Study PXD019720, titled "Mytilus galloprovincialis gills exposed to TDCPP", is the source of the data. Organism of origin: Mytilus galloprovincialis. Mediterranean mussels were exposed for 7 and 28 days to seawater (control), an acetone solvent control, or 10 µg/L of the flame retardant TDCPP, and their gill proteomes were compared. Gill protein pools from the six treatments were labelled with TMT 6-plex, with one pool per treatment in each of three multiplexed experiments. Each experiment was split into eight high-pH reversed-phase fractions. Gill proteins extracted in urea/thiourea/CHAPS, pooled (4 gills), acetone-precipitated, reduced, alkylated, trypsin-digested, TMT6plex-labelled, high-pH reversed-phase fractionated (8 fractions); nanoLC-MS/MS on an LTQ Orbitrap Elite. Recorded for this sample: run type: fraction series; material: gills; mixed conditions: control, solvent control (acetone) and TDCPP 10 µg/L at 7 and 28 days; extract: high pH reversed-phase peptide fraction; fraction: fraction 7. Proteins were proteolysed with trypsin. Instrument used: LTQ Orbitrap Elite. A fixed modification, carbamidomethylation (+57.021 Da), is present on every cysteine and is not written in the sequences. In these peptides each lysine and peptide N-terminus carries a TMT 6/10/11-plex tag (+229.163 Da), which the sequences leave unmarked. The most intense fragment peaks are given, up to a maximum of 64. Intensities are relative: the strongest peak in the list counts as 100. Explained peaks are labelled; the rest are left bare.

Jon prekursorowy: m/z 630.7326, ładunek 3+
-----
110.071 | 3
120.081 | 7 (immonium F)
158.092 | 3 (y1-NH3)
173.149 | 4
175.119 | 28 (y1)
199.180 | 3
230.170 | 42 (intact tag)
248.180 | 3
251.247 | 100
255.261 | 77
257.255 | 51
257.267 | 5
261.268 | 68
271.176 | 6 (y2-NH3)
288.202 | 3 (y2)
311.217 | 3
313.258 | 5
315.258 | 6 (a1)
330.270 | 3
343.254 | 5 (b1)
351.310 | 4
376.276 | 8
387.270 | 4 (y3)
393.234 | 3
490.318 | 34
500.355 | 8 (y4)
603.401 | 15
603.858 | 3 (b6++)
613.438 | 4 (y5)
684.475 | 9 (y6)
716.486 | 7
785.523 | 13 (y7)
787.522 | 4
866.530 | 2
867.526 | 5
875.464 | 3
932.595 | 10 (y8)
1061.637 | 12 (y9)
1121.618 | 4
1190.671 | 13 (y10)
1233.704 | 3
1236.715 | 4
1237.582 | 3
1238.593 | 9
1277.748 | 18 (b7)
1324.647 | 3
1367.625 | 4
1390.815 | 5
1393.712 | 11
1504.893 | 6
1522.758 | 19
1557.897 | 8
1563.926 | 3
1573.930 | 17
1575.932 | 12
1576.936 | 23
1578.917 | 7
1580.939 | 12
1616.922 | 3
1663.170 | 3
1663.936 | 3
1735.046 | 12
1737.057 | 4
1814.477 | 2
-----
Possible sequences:
* LKEEFTAIIVLR 0.99
Mods: only the fixed ones
Monoisotopic mass: 1889.1756 Da
Explained intensity: 25%
Bond coverage: 11 of 11
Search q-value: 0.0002
Protein: RING-type E3 ubiquitin transferase (MGAL_10B063918, A0A8B6CCB1)
Residues: 1245-1256
Stretches of unproven order: none